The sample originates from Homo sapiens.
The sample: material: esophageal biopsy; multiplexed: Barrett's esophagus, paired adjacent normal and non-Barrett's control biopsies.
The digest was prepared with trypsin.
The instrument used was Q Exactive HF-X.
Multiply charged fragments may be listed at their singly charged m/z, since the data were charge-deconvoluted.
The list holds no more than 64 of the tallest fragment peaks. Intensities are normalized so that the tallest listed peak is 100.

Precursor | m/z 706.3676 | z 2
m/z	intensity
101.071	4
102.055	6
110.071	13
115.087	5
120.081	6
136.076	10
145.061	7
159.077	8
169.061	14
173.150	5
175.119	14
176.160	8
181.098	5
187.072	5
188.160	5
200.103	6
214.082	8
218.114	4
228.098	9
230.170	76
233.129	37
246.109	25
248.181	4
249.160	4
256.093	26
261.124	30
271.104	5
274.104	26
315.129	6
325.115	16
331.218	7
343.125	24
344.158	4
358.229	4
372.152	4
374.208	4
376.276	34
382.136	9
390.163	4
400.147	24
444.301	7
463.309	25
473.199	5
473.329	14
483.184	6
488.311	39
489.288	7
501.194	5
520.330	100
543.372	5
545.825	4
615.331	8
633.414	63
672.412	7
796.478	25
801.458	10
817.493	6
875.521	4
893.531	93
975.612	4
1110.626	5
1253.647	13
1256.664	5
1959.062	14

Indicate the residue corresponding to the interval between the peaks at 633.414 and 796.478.
The spacing of 163.064 matches tyrosine (Y), whose residue mass is 163.063.

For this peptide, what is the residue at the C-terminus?
Lysine [K].

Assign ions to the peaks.
a1 (102.055), Y immonium (136.076), int(GS) (145.061), a2 (159.077), b2-H2O (169.061), b2 (187.072), whole tag (230.170), int(PY-CO) (233.129), a3 (246.109), b3-H2O (256.093), int(PY) (261.124), b3 (274.104), b4-H2O (343.125), int(PYL) (374.208), y1 (376.276), b5-H2O (400.147), y2 (463.309), b6-H2O (501.194), y3 (520.330), y4 (633.414), y5 (796.478), y6-H2O (875.521), y6 (893.531)

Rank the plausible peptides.
[+42.0106]-SGSSGTPYLGSK[+229.1629]
Chance of being right: 99%

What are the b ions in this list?
b2 and b3.

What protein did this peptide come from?
Protein LSM14 homolog B (LSM14B, Q9BX40), residues 2 to 13.

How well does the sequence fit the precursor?
+0.9 ppm, based on a calculated m/z of 706.3670.